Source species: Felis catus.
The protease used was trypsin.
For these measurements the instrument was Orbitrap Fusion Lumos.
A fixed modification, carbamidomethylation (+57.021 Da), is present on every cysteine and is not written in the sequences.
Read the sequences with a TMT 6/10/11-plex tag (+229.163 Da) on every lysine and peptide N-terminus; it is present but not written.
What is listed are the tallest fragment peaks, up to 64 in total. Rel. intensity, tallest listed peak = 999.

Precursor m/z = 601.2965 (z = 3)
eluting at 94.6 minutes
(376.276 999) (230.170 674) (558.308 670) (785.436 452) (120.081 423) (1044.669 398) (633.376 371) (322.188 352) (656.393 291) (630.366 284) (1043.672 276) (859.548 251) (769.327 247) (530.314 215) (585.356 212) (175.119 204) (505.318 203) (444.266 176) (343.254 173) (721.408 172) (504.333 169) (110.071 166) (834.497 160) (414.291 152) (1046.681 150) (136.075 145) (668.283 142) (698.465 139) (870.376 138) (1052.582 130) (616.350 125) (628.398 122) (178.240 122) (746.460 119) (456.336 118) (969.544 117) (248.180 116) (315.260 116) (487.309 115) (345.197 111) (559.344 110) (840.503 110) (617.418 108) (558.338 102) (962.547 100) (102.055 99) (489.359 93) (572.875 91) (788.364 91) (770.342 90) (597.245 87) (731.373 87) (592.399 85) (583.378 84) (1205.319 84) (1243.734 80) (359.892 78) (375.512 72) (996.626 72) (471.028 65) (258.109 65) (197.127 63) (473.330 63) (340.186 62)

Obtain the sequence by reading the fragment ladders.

With m/z 601.2965 and charge 3+, the precursor has a neutral mass of 1800.868 Da.

Beginning at water plus a proton (19.018), read the y ions from the C-terminus:
y1 175.119: +156.101 = R
y2 322.188: +147.069 = F
y4 597.245: +275.057 = a gap (could be C(+57.02) + D, in either order)
y5 668.283: +71.038 = A
y6 769.327: +101.044 = T
y7 870.376: +101.049 = T
Delta (MH+ - last y): 931.50 = an unread stretch

b series, reading in from the N-terminus, initial value a proton (1.007):
b2 414.291: +413.284 = a gap (could be A + L/I, after taking off the terminal +229.16, in either order)
b? 585.356: +171.065 = a gap (could be G + N, in either order)
b? 656.393: +71.037 = A
b? 785.436: +129.043 = E

Between the cleavages of b 785.436 and y 870.376, by the precursor mass: 147.07 = F

Putting the steps together: <gap 413.284><gap 171.065>AEFTTA<gap 275.057>FR. This is not a full sequence.

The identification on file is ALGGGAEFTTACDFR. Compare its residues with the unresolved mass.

- (+229.16)-AL: calculated 413.284, observed 413.284
- GGG: calculated 171.064, observed 171.065
- C(+57.02)D: calculated 275.058, observed 275.057
The whole peptide comes to 1800.867 Da, against 1800.868 measured.

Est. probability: 98%
Annotated peaks: 175.119: y1, 322.188: y2, 597.245: y4, 668.283: y5, 769.327: y6, 870.376: y7, 414.291: b2, 585.356: b5, 656.393: b6, 785.436: b7, 628.398: a6, 258.109: internal GAE, 102.055: imm E, 120.081: imm F, 230.170: whole tag
Likely also present: IEGTPLETVQEK [z=3] - 376.276: y1, 505.318: y2, 630.366: b4, 633.376: y3, 840.503: b6, 969.544: b7